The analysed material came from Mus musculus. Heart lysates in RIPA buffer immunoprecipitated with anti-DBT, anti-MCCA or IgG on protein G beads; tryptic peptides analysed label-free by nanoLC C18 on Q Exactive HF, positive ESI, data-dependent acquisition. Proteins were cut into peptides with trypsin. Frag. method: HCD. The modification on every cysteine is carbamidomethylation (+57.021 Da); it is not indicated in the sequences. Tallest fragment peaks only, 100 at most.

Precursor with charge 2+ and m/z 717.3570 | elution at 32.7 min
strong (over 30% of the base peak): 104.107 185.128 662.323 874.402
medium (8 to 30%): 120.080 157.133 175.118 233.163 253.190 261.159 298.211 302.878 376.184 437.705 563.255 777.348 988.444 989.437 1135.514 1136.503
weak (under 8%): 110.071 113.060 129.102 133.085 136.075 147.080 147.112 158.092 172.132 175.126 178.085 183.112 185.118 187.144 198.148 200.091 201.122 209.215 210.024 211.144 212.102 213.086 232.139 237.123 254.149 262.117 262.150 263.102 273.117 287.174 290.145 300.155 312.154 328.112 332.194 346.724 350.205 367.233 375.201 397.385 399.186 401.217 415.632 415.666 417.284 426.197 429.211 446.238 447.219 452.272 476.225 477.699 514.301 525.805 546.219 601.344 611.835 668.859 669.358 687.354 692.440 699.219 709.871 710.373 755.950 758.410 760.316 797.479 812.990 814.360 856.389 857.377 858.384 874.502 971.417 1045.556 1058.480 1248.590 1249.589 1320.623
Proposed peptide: LALFN[Deamidated]PDVSWDR
Match confidence: 0.85
Lower-ranked matches: LALFNPDVSWDR via the M+1 peak [0.10]
Modified residues: deamidation on N5
Chemical formula: C66H96N16O20
Calculated monoisotopic mass: 1432.6987 Da
Error: +0.5 ppm
Protein: Cytochrome c oxidase subunit NDUFA4 (Ndufa4, Q62425)
Protein positions: 36-47
Taxon: Mus musculus
Neutral mass: 1432.699 Da
Peak assignments for the leading candidate: 120.080 [imm. F] | 157.133 [a2] | 158.092 [y1-NH3] | 175.118 [y1] | 185.128 [b2] | 213.086 [int(N[Deamidated]P)] | 233.163 [int(LF-CO)] | 261.159 [int(LF)] | 263.102 [int(FN[Deamidated])] | 273.117 [y2-NH3] | 290.145 [y2] | 298.211 [b3] | 312.154 [int(PDV)] | 328.112 [int(N[Deamidated]PD)] | 332.194 [int(ALF)] | 376.184 [int(LFN[Deamidated])] | 399.186 [int(PDVS)] | 437.705 [y7++] | 447.219 [int(ALFN[Deamidated])] | 476.225 [y3] | 563.255 [y4] | 662.323 [y5] | 760.316 [y6-NH3] | 777.348 [y6] | 856.389 [y7-H2O] | 857.377 [y7-NH3] | 858.384 [y7-NH3 isotope] | 874.402 [y7] | 971.417 [y8-H2O] | 989.437 [y8] | 1136.503 [y9] | 1249.589 [y10] | 1320.623 [y11]